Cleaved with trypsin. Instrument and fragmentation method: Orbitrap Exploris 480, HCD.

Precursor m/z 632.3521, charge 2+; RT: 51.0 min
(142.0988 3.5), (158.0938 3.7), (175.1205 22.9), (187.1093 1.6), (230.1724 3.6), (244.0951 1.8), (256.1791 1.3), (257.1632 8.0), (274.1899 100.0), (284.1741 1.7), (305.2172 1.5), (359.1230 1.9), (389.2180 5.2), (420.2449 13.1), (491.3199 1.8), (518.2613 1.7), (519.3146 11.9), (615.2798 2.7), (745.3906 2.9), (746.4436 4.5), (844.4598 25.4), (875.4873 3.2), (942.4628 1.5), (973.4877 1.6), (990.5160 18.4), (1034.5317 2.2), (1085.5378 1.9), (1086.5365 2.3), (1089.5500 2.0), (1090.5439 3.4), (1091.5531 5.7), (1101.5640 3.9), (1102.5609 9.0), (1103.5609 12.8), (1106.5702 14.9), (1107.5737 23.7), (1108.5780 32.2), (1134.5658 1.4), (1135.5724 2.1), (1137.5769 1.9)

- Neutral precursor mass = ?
  1262.690 Da, which is the difference m/z − 1.00728 multiplied by 2.

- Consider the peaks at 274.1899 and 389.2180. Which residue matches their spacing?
  The match is aspartate (D): gap 115.0281, residue mass 115.0269.

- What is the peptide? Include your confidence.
  #1 [+304.2071]-DVLNEDVR - 99%

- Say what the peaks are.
  y(2) 274.1899 | y(7) 844.4598 | y(1) 175.1205 | b(6) 990.5160 | b(1) 420.2449 | b(2) 519.3146 | y(2)-NH3 257.1632 | y(3) 389.2180 | b(4) 746.4436 | y(1)-NH3 158.0938 | b(5) 875.4873 | y(6) 745.3906 | y(5)-NH3 615.2798 | internal NED 359.1230 | a(2) 491.3199 | internal NE 244.0951 | y(4) 518.2613 | b(6)-NH3 973.4877 | intact tag 305.2172 | y(2)-H2O 256.1791

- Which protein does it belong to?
  Rho-associated protein kinase 2 (Rock2, P70336), residues 783 to 790.

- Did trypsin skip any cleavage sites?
  Zero missed sites.